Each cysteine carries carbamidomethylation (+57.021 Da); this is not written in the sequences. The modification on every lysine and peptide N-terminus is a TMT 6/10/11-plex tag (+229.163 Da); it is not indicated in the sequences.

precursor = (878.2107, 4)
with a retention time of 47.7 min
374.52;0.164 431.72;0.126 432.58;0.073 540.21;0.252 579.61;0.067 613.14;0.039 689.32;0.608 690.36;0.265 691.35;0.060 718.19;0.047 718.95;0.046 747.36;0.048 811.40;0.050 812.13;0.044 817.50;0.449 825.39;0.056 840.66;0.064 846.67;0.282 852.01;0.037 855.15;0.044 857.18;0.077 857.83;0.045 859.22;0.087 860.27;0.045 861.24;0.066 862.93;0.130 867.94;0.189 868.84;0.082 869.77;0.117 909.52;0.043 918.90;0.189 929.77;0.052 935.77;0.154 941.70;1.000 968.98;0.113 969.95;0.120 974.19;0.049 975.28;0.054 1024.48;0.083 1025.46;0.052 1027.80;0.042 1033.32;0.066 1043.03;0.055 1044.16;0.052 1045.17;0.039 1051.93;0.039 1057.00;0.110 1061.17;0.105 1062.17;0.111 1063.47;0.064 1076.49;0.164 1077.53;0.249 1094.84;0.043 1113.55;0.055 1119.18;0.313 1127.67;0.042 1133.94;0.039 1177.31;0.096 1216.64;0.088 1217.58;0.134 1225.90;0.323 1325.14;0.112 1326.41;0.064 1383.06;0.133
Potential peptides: {"LSSGDPSTSPSLSQTTPSKDTDDQSRK": "99%"}
Chemical formula: C137[13C]12H248N37[15N]3O56 | Precursor error: +1.0 ppm | Protein: Protein phosphatase EYA3 (EYA3, Q99504) | Species: Homo sapiens | Observed mass: 3508.814 Da
Peak annotations: 747.36 (y4), 374.52 (y4++), 431.72 (y5++ +D), 867.94 (y11++), 968.98 (y13++ +TT), 1076.49 (y15++ +SQ), 817.50 (y18+++ +PSL), 689.32 (b5), 1325.14 (b22++), 1217.58 (a11), 1024.48 (y14-NH3++ or y14-H2O++), 690.36 (b5 isotope)

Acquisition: The sample was prepared from Homo sapiens. Sample details: run type: fraction series; material: hiPSC-derived pancreatic endocrine cells and adult pancreatic islets (mixed in TMT pool); extract: basic pH reversed-phase peptide fraction. The proteins had been digested by trypsin. Setup: Orbitrap Fusion, CID. Expect fragment mass errors of up to 0.5 m/z.